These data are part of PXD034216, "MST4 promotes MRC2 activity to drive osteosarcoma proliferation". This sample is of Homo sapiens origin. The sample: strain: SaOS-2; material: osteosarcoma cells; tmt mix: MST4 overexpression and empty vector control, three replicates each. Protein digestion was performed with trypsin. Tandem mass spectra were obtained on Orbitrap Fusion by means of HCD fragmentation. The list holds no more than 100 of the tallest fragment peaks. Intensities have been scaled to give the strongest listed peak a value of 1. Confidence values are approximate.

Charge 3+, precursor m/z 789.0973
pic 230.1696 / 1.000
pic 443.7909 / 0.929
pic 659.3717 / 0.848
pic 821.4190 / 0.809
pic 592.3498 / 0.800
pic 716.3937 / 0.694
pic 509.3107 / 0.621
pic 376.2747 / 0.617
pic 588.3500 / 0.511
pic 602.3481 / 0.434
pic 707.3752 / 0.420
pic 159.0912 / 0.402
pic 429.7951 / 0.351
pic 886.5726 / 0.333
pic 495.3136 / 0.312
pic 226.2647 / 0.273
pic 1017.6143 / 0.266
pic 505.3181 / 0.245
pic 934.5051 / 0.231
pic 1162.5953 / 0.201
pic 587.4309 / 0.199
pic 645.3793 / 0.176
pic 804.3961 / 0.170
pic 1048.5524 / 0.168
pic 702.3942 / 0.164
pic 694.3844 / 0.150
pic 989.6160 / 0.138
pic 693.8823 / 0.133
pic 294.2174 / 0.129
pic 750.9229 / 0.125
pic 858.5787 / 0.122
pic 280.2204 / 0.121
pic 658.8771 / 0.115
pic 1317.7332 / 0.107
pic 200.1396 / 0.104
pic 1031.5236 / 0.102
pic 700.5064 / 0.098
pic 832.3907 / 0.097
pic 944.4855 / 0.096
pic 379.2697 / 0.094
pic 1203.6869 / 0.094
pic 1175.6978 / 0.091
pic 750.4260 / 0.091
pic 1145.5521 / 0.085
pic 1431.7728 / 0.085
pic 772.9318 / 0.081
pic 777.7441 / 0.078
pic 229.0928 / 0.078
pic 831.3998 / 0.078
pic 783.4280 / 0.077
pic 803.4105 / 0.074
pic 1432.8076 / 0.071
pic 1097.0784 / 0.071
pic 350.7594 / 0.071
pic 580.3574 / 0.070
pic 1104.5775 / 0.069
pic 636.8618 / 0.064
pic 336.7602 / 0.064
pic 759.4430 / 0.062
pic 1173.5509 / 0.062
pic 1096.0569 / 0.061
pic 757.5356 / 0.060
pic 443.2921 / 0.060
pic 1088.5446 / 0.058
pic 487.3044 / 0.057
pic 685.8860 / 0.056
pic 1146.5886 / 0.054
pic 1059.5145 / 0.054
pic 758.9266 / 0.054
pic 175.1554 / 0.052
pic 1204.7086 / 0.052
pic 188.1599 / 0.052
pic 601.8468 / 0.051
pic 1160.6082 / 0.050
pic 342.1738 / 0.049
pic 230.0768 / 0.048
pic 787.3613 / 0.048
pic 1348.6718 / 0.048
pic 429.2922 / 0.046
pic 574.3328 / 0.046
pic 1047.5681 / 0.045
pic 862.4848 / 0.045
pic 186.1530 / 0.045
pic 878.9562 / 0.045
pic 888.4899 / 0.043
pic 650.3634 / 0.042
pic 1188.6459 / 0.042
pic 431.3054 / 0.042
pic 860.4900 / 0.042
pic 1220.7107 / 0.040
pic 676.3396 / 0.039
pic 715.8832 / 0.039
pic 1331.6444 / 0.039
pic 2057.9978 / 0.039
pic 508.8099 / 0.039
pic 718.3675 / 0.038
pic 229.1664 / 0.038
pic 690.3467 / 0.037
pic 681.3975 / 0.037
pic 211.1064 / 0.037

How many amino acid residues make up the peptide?
14 residues in total.

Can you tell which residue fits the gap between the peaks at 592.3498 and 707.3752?
A residue mass of 115.0269, that of aspartate (D), matches the observed gap of 115.0254.

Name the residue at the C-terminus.
The residue is lysine (K).

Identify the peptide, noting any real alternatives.
1) [TMT6plex]-K[TMT6plex]LGEMWNNLNDSEK[TMT6plex] [secure, 99%]

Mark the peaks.
mz,ion
159.0912,immonium W
229.0928,int(NN)
230.0768,int(ND)
230.1696,tag ion
294.2174,b1++
342.1738,int(NNL)
350.7594,b2++
376.2747,y1
379.2697,b3++
443.7909,b4++
487.3044,y2-H2O
505.3181,y2
509.3107,b5++
574.3328,y3-H2O
587.4309,b1
592.3498,y3
602.3481,b6++
650.3634,b7-H2O++
659.3717,b7++
690.3467,y4-NH3
700.5064,b2
707.3752,y4
716.3937,b8++
757.5356,b3
772.9318,b9++
783.4280,parent-NH3+++
803.4105,y5-H2O
804.3961,y5-NH3
821.4190,y5
858.5787,a4
878.9562,b11-NH3++
886.5726,b4
934.5051,y6
989.6160,a5
1017.6143,b5
1031.5236,y7-NH3
1048.5524,y7
1145.5521,y8-NH3
1162.5953,y8
1175.6978,a6
1203.6869,b6
1317.7332,b7
1331.6444,y9-NH3
1348.6718,y9
1431.7728,b8

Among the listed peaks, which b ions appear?
b1, b2, b3, b4, b5, b6, b7, b8 and b9.